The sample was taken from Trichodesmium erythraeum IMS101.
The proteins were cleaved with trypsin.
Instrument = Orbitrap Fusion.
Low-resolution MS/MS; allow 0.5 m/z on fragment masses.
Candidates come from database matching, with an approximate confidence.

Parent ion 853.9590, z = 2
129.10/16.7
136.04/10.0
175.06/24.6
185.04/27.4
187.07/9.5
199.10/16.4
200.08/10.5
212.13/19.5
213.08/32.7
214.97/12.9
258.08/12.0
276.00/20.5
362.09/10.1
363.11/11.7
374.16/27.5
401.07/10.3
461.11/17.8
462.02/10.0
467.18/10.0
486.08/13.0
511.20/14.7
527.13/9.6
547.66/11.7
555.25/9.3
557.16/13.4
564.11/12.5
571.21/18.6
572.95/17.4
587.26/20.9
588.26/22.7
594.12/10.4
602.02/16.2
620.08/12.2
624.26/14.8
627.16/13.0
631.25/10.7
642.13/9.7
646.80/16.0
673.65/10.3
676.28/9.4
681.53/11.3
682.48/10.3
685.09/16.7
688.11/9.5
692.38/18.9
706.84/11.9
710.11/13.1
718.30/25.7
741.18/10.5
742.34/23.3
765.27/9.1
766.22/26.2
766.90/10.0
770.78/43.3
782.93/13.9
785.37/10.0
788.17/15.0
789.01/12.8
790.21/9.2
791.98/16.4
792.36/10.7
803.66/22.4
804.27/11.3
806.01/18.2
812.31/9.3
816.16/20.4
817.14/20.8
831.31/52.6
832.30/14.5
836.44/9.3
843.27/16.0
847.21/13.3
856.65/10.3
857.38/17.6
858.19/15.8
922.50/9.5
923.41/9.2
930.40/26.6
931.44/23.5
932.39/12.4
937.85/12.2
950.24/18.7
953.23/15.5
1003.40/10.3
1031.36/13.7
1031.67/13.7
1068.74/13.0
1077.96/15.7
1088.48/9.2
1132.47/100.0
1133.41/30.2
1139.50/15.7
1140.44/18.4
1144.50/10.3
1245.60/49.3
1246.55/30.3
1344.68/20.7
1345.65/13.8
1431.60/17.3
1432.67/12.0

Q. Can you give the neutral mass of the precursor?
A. The expression (m/z − 1.00728) × 2 evaluates to 1705.903 Da.

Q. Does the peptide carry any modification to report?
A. Yes, the peptide has oxidation on M1.

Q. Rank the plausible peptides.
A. M(ox)KSVITTVISAADAAGR
Estimated probability: 0.99
Could also be: none

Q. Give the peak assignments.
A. 1132.47 [y12+], 831.31 [y9+], 1245.60 [y13+], 1246.55 [y13+ M+1], 1133.41 [y12+ M+1], 374.16 [y4+], 930.40 [y10+], 718.30 [y8+], 175.06 [y1+], 1344.68 [y14+], 276.00 [b2+], 1431.60 [y15+], 832.30 [y9+ M+1], 1345.65 [y14+ M+1], 1031.36 [y11+], 557.16 [b5-H2O+], 1432.67 [y15+ M+1], 258.08 [b2-H2O+], 363.11 [b3+], 631.25 [y7+], 676.28 [b6+]

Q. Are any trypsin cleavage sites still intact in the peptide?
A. 1 altogether: after K2.

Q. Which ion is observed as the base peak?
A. m/z 1132.47 is assigned as y12+, that is, the last 12 residues (TTVISAADAAGR), charge 1+.

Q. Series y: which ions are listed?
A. y1, y4, y7, y8, y9, y10, y11, y12, y13, y14 and y15.